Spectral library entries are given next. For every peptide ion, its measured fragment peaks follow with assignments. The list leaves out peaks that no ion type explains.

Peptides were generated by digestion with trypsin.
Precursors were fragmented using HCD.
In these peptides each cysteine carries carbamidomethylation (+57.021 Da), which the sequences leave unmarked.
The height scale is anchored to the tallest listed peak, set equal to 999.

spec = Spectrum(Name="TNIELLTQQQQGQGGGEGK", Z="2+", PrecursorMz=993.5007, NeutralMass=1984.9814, masses=[1528.782,1415.704,1302.590,1073.491,1056.469,945.434,817.384,689.326,571.310,504.242,458.227,447.219,390.200,329.181,243.134,216.098,204.134], heights=[420,280,999,192,214,183,184,611,521,235,562,158,141,208,170,838,129], annotation=["y15","y14","y13","y11","y11-NH3","y10","y9","y8","b5","y6","b4","y5","y4","b3","int IE","b2","y2"])
Estimated probability: 0.99